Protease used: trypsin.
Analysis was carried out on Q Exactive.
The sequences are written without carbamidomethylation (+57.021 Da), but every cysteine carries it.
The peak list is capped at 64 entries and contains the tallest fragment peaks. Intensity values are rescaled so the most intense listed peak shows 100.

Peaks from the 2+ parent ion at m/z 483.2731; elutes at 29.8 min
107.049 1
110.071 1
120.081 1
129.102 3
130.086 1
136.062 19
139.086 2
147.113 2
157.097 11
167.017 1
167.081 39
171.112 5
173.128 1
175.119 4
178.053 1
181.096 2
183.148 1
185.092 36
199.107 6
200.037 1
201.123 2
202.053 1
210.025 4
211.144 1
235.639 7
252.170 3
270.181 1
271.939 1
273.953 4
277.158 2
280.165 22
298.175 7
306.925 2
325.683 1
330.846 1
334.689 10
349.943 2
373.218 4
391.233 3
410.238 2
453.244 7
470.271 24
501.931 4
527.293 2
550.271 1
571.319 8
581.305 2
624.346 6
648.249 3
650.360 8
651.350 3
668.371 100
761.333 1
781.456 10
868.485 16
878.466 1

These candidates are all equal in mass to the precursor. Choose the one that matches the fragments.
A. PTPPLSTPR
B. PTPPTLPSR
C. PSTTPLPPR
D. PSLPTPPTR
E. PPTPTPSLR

D (PSLPTPPTR). For the b and y ions, the match counts are 4 for A, 3 for B, 5 for C, 12 for D and 2 for E.

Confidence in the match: 99%
Ion assignments: 668.371 y(6); 167.081 b(2)-H2O; 185.092 b(2); 470.271 y(4); 280.165 b(3)-H2O; 868.485 y(8); 157.097 a(2); 781.456 y(7); 334.689 y(6)++; 571.319 y(5); 650.360 y(6)-H2O; 235.639 y(4)++; 298.175 b(3); 453.244 y(4)-NH3; 199.107 internal PT; 171.112 internal PT-CO; 373.218 y(3); 175.119 y(1); 651.350 y(6)-NH3; 391.233 y(7)++; 181.096 internal PT-H2O; 201.123 internal SL; 277.158 y(5)-H2O++; 173.128 internal SL-CO; 270.181 a(3); 325.683 y(6)-H2O++; 211.144 internal LP; 183.148 internal LP-CO